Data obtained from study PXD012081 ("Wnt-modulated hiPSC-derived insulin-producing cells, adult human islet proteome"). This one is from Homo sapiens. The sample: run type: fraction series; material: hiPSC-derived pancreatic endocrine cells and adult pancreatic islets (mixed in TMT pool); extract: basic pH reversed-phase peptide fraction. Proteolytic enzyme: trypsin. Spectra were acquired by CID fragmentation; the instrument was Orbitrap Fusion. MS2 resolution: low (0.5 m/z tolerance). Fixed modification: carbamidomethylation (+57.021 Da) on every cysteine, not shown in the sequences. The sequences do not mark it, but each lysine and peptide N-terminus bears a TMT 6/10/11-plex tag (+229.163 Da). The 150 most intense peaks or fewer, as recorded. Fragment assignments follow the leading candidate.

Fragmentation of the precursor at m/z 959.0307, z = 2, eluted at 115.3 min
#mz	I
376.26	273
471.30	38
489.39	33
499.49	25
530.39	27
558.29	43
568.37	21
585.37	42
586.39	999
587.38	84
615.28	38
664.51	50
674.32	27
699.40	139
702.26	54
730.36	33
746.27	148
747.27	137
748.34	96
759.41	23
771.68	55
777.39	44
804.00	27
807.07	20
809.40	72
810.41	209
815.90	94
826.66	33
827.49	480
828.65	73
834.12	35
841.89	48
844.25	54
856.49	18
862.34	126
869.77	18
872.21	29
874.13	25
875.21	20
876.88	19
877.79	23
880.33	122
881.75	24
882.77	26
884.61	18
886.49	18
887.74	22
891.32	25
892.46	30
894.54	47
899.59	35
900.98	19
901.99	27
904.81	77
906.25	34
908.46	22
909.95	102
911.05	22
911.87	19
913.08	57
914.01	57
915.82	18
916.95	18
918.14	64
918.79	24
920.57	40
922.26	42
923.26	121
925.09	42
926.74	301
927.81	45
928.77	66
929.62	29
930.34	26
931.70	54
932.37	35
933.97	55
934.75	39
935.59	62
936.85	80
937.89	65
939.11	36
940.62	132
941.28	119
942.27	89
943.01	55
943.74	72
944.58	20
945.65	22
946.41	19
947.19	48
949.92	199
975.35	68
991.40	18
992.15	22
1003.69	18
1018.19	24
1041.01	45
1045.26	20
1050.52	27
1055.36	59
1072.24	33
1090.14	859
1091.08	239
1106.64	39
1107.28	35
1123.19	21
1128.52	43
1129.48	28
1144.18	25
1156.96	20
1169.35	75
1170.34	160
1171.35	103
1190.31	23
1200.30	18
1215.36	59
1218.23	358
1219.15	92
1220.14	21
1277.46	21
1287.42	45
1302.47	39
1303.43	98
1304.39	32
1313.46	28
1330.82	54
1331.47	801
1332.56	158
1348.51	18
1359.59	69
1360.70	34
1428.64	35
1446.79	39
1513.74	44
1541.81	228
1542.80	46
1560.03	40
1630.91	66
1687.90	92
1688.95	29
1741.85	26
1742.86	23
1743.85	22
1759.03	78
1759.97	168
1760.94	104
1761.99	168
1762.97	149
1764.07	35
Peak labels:
ion	m/z
y1	376.26
y2	489.39
y3	586.39
y4	699.40
y5	827.49
y11	1446.79
y13^2+	815.90
b4	558.29
b5	615.28
b6	702.26
b7	862.34
b8	975.35
b11	1331.47
b12	1428.64
b13	1541.81
y3-H2O	568.37
y5-NH3	810.41
b7-H2O	844.25
a6	674.32
a13	1513.74
precursor-H2O^2+	949.92
y3 isotope	587.38
y5 isotope	828.65
b11 isotope	1332.56
b13 isotope	1542.80
Candidate peptides:
1) GPSSGSCIDQLPIK (prob. 0.99)
Formula: C77[13C]8H143N19[15N]2O26S
Calculated mass: 1916.0443 Da
Error: +1.3 ppm
Intensity explained: 36%
Backbone bonds with an ion: 12 of 13
From protein: Synaptotagmin-11 (SYT11, Q9BT88)
Residues: 112-125
Protein's organism: Homo sapiens
Observed mass: 1916.047 Da